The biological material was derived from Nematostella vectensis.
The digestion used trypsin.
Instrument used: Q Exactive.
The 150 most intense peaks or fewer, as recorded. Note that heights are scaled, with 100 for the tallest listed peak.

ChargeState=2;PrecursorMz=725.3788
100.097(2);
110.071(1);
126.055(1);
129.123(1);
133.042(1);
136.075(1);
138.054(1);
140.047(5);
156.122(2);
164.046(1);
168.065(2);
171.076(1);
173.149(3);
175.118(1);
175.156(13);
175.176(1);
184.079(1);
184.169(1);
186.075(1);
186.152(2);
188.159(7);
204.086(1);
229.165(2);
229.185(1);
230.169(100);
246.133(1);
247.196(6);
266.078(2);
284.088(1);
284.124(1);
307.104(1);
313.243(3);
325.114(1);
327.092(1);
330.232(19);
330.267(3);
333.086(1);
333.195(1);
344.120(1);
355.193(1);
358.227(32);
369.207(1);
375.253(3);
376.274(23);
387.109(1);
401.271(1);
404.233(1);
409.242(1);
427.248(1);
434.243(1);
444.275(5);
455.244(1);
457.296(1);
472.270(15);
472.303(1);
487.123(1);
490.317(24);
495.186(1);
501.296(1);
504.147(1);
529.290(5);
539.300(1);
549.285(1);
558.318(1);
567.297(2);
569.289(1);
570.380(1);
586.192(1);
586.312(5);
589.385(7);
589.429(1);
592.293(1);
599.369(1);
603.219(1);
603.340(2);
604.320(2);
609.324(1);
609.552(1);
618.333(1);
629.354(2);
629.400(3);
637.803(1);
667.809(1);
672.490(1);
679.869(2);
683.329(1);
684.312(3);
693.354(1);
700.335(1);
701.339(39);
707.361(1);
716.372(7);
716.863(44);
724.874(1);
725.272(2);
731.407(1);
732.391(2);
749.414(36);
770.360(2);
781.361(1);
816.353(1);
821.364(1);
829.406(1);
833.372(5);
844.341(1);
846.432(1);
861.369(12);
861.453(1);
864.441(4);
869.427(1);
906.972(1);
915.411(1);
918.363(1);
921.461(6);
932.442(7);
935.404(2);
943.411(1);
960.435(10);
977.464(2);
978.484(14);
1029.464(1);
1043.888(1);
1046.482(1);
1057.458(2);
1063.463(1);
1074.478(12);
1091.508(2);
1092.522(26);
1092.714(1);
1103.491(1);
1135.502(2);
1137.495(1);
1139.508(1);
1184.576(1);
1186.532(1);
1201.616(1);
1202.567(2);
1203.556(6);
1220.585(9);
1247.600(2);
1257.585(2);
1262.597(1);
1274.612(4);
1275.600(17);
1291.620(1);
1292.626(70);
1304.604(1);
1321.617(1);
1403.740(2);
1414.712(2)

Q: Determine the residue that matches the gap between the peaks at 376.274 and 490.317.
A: Gap 114.043: asparagine (N), residue mass 114.043.

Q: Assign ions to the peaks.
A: 133.042 [immonium C(cam)], 230.169 [whole tag], 330.232 [a1+], 333.086 [internal GDC[Carbamidomethyl]], 344.120 [internal NGGD], 358.227 [b1+], 376.274 [y1+], 444.275 [a2+], 455.244 [b2-NH3+], 472.270 [b2+], 472.303 [y2-H2O+], 490.317 [y2+], 501.296 [a3+], 529.290 [b3+], 558.318 [a4+], 569.289 [b4-NH3+], 586.312 [b4+], 589.385 [y3+], 683.329 [b5-H2O+], 684.312 [b5-NH3+], 701.339 [b5+], 716.372 [precursor-H2O++], 716.863 [precursor-NH3++], 731.407 [y4-H2O+], 732.391 [y4-NH3+], 749.414 [y4+], 833.372 [a6+], 844.341 [b6-NH3+], 846.432 [y5-H2O+], 861.369 [b6+], 864.441 [y5+], 921.461 [y6+], 932.442 [a7+], 943.411 [b7-NH3+], 960.435 [b7+], 978.484 [y7+], 1046.482 [a8+], 1057.458 [b8-NH3+], 1074.478 [b8+], 1092.522 [y8+]

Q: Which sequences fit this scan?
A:
- [TMT6plex]-QNGGDC[Carbamidomethyl]VNK[TMT6plex]	0.99

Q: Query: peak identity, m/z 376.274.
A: The signal at m/z 376.274 corresponds to y1+, namely the last residue (K), charge 1+.